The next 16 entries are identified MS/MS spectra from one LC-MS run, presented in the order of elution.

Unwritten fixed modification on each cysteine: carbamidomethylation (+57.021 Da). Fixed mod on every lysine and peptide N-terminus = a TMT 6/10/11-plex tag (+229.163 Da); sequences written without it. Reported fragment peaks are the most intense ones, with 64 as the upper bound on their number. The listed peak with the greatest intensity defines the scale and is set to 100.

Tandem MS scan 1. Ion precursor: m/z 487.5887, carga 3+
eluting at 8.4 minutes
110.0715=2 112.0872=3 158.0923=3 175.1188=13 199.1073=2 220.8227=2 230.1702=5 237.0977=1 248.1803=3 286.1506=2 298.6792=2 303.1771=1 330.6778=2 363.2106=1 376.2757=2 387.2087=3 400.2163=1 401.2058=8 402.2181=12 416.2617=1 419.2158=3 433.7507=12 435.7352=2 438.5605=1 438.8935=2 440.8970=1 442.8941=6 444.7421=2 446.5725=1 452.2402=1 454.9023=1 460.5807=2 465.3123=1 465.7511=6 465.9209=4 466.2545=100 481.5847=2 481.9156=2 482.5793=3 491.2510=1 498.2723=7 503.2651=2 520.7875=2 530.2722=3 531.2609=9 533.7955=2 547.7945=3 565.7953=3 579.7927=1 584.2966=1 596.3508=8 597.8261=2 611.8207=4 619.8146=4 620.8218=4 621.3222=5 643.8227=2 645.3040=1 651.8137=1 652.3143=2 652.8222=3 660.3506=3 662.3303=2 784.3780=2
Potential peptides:
1) GDENRPM[+15.9949]LQR: 0.99
Calculated monoisotopic mass: 1459.7405 Da
Precursor error: +2.6 ppm
Cleavages seen: 7 of 9
Protein's organism: Oceanidesulfovibrio marinus
Interpreted peaks:
175.1188,y1+
303.1771,y2+
416.2617,y3+
660.3506,y5+
330.6778,y5++
465.7511,y7++
530.2722,y8++
402.2181,b2+
531.2609,b3+
645.3040,b4+
401.2058,b5++
579.7927,b8++
643.8227,b9++
158.0923,y1-NH3+
286.1506,y2-NH3+
596.3508,y5-CH4SO+
298.6792,y5-CH4SO++
400.2163,y6-NH3++
433.7507,y7-CH4SO++
498.2723,y8-CH4SO++
784.3780,b5-NH3+
503.2651,a3+
466.2545,prec-CH4SO+++
481.5847,prec-H2O+++
481.9156,prec-NH3+++
112.0872,Imm-R-NH3
230.1702,whole tag

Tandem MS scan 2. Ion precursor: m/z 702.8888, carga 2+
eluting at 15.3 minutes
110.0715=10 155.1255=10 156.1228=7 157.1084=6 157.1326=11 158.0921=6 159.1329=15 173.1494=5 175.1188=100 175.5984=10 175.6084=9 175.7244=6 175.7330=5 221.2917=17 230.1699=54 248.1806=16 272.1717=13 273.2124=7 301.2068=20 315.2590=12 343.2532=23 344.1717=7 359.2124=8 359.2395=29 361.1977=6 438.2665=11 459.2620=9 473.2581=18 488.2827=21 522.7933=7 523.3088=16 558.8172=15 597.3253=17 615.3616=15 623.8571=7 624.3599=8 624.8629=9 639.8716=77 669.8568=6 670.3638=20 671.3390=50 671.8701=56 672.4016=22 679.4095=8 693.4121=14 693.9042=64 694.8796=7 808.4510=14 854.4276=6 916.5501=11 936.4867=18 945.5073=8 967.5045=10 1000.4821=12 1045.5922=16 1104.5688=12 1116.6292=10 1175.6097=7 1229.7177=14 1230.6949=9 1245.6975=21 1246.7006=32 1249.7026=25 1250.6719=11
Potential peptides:
1) AHLQEHVWR: 0.99
Calculated monoisotopic mass: 1403.7625 Da
Precursor error: +0.4 ppm
Cleavages seen: 8 of 8
Protein's organism: Oceanidesulfovibrio marinus
Interpreted peaks:
175.1188,y1+
361.1977,y2+
597.3253,y4+
854.4276,y6+
967.5045,y7+
1104.5688,y8+
301.2068,b1+
438.2665,b2+
679.4095,b4+
808.4510,b5+
945.5073,b6+
473.2581,b6++
522.7933,b7++
157.1084,y1-H2O+
158.0921,y1-NH3+
344.1717,y2-NH3+
273.2124,a1+
110.0715,Imm-H
230.1699,whole tag

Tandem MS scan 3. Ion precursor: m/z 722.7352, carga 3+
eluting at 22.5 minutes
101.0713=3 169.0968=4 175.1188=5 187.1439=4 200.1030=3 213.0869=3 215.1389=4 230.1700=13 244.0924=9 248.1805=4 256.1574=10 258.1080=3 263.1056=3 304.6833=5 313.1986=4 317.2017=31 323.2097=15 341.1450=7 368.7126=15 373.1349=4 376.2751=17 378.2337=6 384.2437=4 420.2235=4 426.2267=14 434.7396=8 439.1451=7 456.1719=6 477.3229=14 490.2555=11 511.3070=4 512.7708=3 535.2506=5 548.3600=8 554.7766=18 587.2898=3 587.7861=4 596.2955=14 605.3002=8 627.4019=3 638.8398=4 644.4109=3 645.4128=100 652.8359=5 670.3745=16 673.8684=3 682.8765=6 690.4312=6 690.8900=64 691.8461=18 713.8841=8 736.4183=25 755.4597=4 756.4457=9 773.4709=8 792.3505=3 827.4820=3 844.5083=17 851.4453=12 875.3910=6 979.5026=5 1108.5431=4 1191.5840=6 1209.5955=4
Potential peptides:
1) SPPPQDQETIAQPATK: 0.99
Calculated monoisotopic mass: 2165.1734 Da
Precursor error: +4.8 ppm
Cleavages seen: 13 of 15
Interpreted peaks:
376.2751,y1+
477.3229,y2+
548.3600,y3+
645.4128,y4+
323.2097,y4++
773.4709,y5+
844.5083,y6+
317.2017,b1+
511.3070,b3+
736.4183,b5+
851.4453,b6+
979.5026,b7+
1108.5431,b8+
1209.5955,b9+
627.4019,y4-H2O+
755.4597,y5-H2O+
756.4457,y5-NH3+
378.2337,y5-H2O++
827.4820,y6-NH3+
1191.5840,b9-H2O+
169.0968,PA internal
187.1439,TI-CO internal
200.1030,AQ internal
215.1389,TI internal
244.0924,QD internal
258.1080,QE internal
341.1450,PQD internal
373.1349,DQE internal
420.2235,PPPQ internal
535.2506,PPPQD internal
101.0713,Imm-Q
230.1700,whole tag

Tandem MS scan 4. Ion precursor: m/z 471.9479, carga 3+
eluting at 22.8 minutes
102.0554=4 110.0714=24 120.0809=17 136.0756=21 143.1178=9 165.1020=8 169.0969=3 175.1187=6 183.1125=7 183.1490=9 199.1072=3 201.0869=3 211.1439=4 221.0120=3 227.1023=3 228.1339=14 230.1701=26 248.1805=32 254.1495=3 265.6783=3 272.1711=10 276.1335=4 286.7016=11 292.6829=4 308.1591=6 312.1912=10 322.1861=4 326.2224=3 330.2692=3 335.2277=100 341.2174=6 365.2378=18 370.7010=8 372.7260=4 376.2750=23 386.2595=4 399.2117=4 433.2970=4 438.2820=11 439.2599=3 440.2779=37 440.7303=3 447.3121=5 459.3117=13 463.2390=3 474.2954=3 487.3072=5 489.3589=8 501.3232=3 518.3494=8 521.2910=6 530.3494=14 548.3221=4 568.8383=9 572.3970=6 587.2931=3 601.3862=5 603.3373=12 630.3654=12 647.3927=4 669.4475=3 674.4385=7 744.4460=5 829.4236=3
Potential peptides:
1) IMEHGQLK: 0.90
Calculated monoisotopic mass: 1412.8216 Da
Precursor error: +0.2 ppm
Cleavages seen: 6 of 7
Protein's organism: Oceanidesulfovibrio marinus
Interpreted peaks:
376.2750,y1+
489.3589,y2+
674.4385,y4+
474.2954,b2+
603.3373,b3+
370.7010,b4++
399.2117,b5++
463.2390,b6++
102.0554,Imm-E
110.0714,Imm-H
230.1701,whole tag

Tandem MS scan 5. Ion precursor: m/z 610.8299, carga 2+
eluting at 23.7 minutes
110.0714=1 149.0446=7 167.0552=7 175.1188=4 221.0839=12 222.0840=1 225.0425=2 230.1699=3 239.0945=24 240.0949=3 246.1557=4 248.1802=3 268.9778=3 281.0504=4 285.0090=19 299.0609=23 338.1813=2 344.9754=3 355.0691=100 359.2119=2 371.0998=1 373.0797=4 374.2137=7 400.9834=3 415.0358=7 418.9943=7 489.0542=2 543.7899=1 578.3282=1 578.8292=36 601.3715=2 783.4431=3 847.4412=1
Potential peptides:
1) ELM[+15.9949]LDAQR: 0.90
Calculated monoisotopic mass: 1219.6434 Da
Precursor error: +1.5 ppm
Cleavages seen: 3 of 7
Interpreted peaks:
175.1188,y1+
374.2137,y3+
359.2119,b1+
847.4412,b5+
783.4431,b5-CH4SO+
578.8292,prec-CH4SO++
230.1699,whole tag

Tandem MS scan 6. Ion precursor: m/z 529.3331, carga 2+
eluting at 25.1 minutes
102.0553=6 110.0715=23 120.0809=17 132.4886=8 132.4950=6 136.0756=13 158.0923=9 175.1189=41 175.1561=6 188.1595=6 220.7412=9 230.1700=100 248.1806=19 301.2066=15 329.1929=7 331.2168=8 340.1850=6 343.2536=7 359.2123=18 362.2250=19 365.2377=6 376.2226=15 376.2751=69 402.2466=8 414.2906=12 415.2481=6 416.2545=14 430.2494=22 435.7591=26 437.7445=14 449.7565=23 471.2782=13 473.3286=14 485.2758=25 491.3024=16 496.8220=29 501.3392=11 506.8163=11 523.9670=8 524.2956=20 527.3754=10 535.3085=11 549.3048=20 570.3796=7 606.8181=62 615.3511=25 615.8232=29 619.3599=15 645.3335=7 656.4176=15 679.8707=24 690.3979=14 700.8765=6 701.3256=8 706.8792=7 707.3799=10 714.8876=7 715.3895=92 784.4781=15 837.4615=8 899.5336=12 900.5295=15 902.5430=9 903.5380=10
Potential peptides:
1) AIIEQVR: 0.90
Calculated monoisotopic mass: 1056.6494 Da
Precursor error: +2.1 ppm
Cleavages seen: 6 of 6
Interpreted peaks:
175.1189,y1+
402.2466,y3+
301.2066,b1+
414.2906,b2+
527.3754,b3+
656.4176,b4+
784.4781,b5+
158.0923,y1-NH3+
102.0553,Imm-E
230.1700,whole tag

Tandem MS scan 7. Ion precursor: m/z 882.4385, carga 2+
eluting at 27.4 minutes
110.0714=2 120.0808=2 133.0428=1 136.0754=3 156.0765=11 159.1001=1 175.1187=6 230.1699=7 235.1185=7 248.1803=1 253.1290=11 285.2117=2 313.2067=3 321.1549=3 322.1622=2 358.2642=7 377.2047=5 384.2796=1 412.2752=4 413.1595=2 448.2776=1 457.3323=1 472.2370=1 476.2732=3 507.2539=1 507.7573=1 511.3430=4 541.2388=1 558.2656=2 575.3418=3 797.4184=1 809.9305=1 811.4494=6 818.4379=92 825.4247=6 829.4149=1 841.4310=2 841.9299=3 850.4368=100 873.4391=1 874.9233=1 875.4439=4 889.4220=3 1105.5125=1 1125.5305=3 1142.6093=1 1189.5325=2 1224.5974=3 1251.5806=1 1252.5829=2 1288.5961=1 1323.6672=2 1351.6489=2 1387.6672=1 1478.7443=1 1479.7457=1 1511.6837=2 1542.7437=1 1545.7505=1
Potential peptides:
1) M[+15.9949]VVGQDM[+15.9949]AIGYYR: 0.90
Calculated monoisotopic mass: 1762.8585 Da
Precursor error: +2.2 ppm
Cleavages seen: 6 of 12
Protein's organism: Oceanidesulfovibrio marinus
Interpreted peaks:
175.1187,y1+
558.2656,y4+
889.4220,y7+
1189.5325,y10+
1288.5961,y11+
1387.6672,y12+
377.2047,b1+
476.2732,b2+
575.3418,b3+
875.4439,b6+
321.1549,y2-NH3+
541.2388,y4-NH3+
825.4247,y7-CH4SO+
1125.5305,y10-CH4SO+
1224.5974,y11-CH4SO+
1323.6672,y12-CH4SO+
412.2752,b2-CH4SO+
511.3430,b3-CH4SO+
811.4494,b6-CH4SO+
1142.6093,b9-CH4SO+
448.2776,a2+
850.4368,prec-CH4SO++
136.0754,Imm-Y
230.1699,whole tag

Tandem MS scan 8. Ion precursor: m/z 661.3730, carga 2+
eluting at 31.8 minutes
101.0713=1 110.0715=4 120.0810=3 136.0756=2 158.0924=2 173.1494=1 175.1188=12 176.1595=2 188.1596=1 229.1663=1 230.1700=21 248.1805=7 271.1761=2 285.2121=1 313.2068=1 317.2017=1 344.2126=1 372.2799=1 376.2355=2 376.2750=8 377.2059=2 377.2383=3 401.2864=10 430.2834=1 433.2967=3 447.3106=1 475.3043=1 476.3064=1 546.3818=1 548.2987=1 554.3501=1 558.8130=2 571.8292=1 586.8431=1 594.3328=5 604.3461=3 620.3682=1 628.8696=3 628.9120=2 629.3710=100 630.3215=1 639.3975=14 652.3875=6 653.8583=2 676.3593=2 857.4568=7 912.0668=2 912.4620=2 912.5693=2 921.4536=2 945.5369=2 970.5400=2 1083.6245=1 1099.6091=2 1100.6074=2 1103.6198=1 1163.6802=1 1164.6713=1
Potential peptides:
1) M[+15.9949]LQTSDLLR: 0.90
Calculated monoisotopic mass: 1320.7274 Da
Precursor error: +3.0 ppm
Cleavages seen: 3 of 8
Protein's organism: Oceanidesulfovibrio marinus
Interpreted peaks:
175.1188,y1+
401.2864,y3+
945.5369,y8+
377.2059,b1+
921.4536,b6+
158.0924,y1-NH3+
271.1761,y2-NH3+
554.3501,b3-CH4SO+
857.4568,b6-CH4SO+
970.5400,b7-CH4SO+
1083.6245,b8-CH4SO+
629.3710,prec-CH4SO++
101.0713,Imm-Q
230.1700,whole tag

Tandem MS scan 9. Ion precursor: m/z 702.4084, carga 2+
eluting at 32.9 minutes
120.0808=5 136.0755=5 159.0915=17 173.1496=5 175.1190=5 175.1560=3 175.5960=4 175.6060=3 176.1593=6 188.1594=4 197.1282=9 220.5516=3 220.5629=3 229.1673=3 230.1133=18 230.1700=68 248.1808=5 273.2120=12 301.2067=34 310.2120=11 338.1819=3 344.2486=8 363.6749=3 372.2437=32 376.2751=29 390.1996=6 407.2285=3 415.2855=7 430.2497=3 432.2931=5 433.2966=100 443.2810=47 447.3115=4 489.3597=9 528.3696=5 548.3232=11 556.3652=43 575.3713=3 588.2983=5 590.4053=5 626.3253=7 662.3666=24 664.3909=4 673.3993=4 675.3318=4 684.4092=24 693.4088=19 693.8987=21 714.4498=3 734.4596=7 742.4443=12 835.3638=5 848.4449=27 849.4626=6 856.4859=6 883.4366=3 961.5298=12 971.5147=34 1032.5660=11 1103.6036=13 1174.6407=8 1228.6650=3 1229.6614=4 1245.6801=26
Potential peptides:
1) AAALWNDGK: 0.99
Calculated monoisotopic mass: 1402.7974 Da
Precursor error: +3.4 ppm
Cleavages seen: 8 of 8
Interpreted peaks:
376.2751,y1+
433.2966,y2+
548.3232,y3+
662.3666,y4+
848.4449,y5+
961.5298,y6+
1032.5660,y7+
1103.6036,y8+
301.2067,b1+
372.2437,b2+
443.2810,b3+
556.3652,b4+
742.4443,b5+
856.4859,b6+
971.5147,b7+
273.2120,a1+
344.2486,a2+
415.2855,a3+
528.3696,a4+
714.4498,a5+
693.8987,prec-NH3++
159.0915,Imm-W
230.1700,whole tag

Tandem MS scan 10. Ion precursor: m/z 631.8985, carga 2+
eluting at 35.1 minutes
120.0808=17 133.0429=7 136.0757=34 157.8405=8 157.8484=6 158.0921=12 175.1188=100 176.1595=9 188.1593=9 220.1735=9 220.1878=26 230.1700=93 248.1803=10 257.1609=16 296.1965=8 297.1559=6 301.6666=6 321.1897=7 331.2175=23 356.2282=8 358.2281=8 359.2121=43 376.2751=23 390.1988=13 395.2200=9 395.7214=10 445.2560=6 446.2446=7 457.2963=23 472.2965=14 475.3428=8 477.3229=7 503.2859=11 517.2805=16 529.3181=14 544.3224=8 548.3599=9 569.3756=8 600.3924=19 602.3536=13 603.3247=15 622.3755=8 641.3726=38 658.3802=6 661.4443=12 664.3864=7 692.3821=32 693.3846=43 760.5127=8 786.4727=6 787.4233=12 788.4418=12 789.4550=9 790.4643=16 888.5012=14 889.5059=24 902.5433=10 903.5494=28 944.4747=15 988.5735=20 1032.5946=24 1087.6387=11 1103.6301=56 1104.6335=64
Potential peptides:
1) CLVLATK: 0.90
Calculated monoisotopic mass: 1261.7834 Da
Precursor error: -0.7 ppm
Cleavages seen: 6 of 6
Interpreted peaks:
376.2751,y1+
477.3229,y2+
548.3599,y3+
661.4443,y4+
760.5127,y5+
390.1988,b1+
503.2859,b2+
602.3536,b3+
786.4727,b5+
133.0429,Imm-C(cam)
230.1700,whole tag
Likely interfering peptide: QVPTCEYFPAQAVR [z=3] - y1+ 175.1188, b2+ 457.2963, y5+ 544.3224, y6+ 641.3726, y7+ 788.4418, b6+ 944.4747

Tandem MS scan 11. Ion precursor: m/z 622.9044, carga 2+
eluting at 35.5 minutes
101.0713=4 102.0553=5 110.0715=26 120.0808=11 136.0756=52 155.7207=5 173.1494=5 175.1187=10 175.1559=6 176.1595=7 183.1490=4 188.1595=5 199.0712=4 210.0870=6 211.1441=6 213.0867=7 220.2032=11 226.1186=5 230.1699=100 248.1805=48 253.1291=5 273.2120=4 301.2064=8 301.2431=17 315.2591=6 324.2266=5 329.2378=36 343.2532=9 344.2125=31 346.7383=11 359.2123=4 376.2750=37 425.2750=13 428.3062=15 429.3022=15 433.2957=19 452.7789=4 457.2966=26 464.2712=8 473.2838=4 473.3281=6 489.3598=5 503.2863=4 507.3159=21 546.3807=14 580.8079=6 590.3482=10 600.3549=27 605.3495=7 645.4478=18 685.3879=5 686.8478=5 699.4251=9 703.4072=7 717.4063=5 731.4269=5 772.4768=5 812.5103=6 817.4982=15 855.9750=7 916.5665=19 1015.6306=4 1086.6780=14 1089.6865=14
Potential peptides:
1) VVGDVIGK: 0.99
Calculated monoisotopic mass: 1243.7906 Da
Precursor error: +3.0 ppm
Cleavages seen: 6 of 7
Protein's organism: Oceanidesulfovibrio marinus
Interpreted peaks:
376.2750,y1+
433.2957,y2+
546.3807,y3+
645.4478,y4+
817.4982,y6+
916.5665,y7+
329.2378,b1+
428.3062,b2+
600.3549,b4+
699.4251,b5+
812.5103,b6+
301.2431,a1+
230.1699,whole tag

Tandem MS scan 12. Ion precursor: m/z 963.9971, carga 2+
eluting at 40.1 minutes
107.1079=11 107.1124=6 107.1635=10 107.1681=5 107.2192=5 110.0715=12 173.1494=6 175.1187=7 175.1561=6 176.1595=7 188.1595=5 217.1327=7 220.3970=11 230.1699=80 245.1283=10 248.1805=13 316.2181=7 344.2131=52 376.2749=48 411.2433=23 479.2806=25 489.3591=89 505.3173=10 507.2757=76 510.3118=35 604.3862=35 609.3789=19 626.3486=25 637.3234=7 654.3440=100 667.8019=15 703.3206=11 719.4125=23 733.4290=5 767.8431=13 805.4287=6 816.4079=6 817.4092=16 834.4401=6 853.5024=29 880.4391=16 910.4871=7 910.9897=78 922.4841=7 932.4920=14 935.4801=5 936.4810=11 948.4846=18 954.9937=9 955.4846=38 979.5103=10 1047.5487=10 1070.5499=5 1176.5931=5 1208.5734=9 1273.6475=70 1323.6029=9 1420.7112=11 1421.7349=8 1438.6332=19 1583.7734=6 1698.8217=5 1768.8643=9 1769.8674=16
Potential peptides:
1) NYFPEVNDDDLK: 0.99
Calculated monoisotopic mass: 1925.9777 Da
Precursor error: +1.0 ppm
Cleavages seen: 11 of 11
Protein's organism: Oceanidesulfovibrio marinus
Interpreted peaks:
376.2749,y1+
489.3591,y2+
604.3862,y3+
719.4125,y4+
834.4401,y5+
948.4846,y6+
1047.5487,y7+
1176.5931,y8+
1273.6475,y9+
637.3234,y9++
1420.7112,y10+
1583.7734,y11+
344.2131,b1+
507.2757,b2+
654.3440,b3+
880.4391,b5+
979.5103,b6+
1208.5734,b8+
1323.6029,b9+
1438.6332,b10+
817.4092,y5-NH3+
316.2181,a1+
479.2806,a2+
626.3486,a3+
954.9937,prec-H2O++
955.4846,prec-NH3++
217.1327,FP-CO internal
245.1283,FP internal
230.1699,whole tag

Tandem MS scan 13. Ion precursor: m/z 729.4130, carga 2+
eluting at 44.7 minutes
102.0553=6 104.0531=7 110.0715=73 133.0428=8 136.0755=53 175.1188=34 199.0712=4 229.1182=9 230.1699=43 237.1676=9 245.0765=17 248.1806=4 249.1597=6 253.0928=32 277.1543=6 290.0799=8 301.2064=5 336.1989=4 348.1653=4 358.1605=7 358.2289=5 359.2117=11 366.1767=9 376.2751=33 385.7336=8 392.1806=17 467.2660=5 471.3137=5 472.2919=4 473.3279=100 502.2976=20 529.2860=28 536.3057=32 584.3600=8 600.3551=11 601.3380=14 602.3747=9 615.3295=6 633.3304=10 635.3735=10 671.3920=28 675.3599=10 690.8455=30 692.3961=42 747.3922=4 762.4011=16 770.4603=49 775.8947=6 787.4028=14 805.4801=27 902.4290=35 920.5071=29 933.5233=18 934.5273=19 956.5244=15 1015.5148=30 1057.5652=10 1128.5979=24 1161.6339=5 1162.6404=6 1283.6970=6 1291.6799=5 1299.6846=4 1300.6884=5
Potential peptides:
1) ANEAIIDVLDR: 0.90
Calculated monoisotopic mass: 1456.8088 Da
Precursor error: +1.8 ppm
Cleavages seen: 4 of 10
Interpreted peaks:
175.1188,y1+
502.2976,y4+
301.2064,b1+
615.3295,b4+
956.5244,b7+
1283.6970,b10+
102.0553,Imm-E
230.1699,whole tag
Likely interfering peptide: QIEAVYLDEMCEPK [z=3] - y1+ 376.2751, b2+ 471.3137, y2+ 473.3279, b3+ 600.3551, y3+ 602.3747, b4+ 671.3920, y4+ 762.4011, b5+ 770.4603, b6+ 933.5233, b8+ 1161.6339

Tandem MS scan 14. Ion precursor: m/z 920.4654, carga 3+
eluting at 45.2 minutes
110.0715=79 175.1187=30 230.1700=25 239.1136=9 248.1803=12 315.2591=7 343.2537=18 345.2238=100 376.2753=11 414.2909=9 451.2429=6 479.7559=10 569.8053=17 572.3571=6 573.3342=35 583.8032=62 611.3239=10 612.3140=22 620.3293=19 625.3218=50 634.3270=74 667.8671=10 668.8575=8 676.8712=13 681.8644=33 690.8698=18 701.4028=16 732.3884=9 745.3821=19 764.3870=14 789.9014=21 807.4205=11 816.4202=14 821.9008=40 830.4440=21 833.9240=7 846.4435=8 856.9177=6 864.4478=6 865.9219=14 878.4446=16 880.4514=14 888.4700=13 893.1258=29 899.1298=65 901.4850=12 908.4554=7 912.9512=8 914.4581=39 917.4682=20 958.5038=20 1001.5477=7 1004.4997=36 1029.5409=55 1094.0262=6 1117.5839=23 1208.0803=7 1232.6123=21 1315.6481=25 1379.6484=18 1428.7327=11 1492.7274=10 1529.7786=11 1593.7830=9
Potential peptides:
1) LASAEEAGAHTIM[+15.9949]DLSTAGDLDGIR: 0.99
Calculated monoisotopic mass: 2758.3646 Da
Precursor error: +3.5 ppm
Cleavages seen: 20 of 24
Interpreted peaks:
175.1187,y1+
345.2238,y3+
573.3342,y5+
745.3821,y7+
816.4202,y8+
917.4682,y9+
1004.4997,y10+
1117.5839,y11+
1232.6123,y12+
1379.6484,y13+
1492.7274,y14+
1593.7830,y15+
865.9219,y16++
343.2537,b1+
414.2909,b2+
572.3571,b4+
701.4028,b5+
830.4440,b6+
901.4850,b7+
958.5038,b8+
1029.5409,b9+
583.8032,b10++
634.3270,b11++
690.8698,b12++
764.3870,b13++
821.9008,b14++
878.4446,b15++
1094.0262,b20++
1208.0803,b22++
1315.6481,y13-CH4SO+
1428.7327,y14-CH4SO+
1529.7786,y15-CH4SO+
833.9240,y16-CH4SO++
856.9177,y16-H2O++
625.3218,b11-H2O++
681.8644,b12-H2O++
912.9512,b16-H2O++
315.2591,a1+
1001.5477,a9+
899.1298,prec-CH4SO+++
914.4581,prec-H2O+++
239.1136,HT internal
110.0715,Imm-H
230.1700,whole tag

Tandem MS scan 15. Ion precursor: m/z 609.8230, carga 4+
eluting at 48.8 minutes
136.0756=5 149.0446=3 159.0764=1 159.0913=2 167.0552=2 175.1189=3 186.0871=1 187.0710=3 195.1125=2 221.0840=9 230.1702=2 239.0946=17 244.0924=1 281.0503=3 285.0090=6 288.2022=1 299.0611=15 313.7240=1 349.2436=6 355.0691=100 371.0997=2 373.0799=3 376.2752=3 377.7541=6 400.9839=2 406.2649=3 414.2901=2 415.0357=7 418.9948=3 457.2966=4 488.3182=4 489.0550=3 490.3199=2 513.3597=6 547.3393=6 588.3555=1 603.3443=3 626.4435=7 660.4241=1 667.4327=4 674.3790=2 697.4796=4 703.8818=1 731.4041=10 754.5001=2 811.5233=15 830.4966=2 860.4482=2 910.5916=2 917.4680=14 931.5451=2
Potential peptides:
1) NLPIYTPGWEDCTLGNK: 0.90
Calculated monoisotopic mass: 2435.2561 Da
Precursor error: +2.8 ppm
Cleavages seen: 8 of 16
Protein's organism: Oceanidesulfovibrio marinus
Interpreted peaks:
376.2752,y1+
490.3199,y2+
547.3393,y3+
660.4241,y4+
457.2966,b2+
667.4327,b4+
830.4966,b5+
931.5451,b6+
136.0756,Imm-Y
159.0913,Imm-W
230.1702,whole tag
Likely interfering peptide: AIVLAGGVGEGADSLLR [z=3] - y1+ 175.1189, y2+ 288.2022, b2+ 414.2901, y4+ 488.3182, b3+ 513.3597, y5+ 603.3443, b4+ 626.4435, y6+ 674.3790, b5+ 697.4796, y7+ 731.4041, b6+ 754.5001, b7+ 811.5233, y8+ 860.4482, b8+ 910.5916, y9+ 917.4680

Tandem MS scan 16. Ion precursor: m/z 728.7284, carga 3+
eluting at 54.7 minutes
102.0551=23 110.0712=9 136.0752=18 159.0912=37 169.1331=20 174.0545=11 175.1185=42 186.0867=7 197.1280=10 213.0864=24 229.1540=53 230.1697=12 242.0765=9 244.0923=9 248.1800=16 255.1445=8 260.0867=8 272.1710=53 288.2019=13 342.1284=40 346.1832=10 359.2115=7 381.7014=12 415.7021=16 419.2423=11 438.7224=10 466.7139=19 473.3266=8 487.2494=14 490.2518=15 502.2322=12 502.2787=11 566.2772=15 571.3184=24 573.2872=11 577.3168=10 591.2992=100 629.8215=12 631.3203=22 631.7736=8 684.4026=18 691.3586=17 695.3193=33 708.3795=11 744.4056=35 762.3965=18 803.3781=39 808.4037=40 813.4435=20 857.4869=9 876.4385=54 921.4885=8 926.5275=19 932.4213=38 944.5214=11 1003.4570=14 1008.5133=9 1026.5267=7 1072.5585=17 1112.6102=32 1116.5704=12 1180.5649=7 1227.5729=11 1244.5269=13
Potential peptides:
1) SPYNANPVWLELGLEPR: 0.99
Calculated monoisotopic mass: 2183.1578 Da
Precursor error: +2.6 ppm
Cleavages seen: 11 of 16
Interpreted peaks:
175.1185,y1+
272.1710,y2+
571.3184,y5+
684.4026,y6+
813.4435,y7+
926.5275,y8+
1112.6102,y9+
577.3168,b3+
691.3586,b4+
762.3965,b5+
876.4385,b6+
1072.5585,b8+
255.1445,y2-NH3+
102.0551,Imm-E
136.0752,Imm-Y
159.0912,Imm-W
230.1697,whole tag
Likely interfering peptide: EMTPDEAGDSLLEM[+15.9949]MLR [z=3] - y2+ 288.2019, y3+ 419.2423, b2+ 490.2518, y4+ 566.2772, b3+ 591.2992, y5+ 695.3193, b5+ 803.3781, y6+ 808.4037, y7+ 921.4885, b6+ 932.4213, b7+ 1003.4570, y8+ 1008.5133, y10+ 1180.5649

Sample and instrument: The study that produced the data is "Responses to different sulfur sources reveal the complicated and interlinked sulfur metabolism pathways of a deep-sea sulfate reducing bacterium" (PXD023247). Taxon: Oceanidesulfovibrio marinus. Recorded for this sample: run type: fraction series; strain: CS1; material: cells. The proteins were cleaved with trypsin. Data were collected with HCD fragmentation on Q Exactive Plus.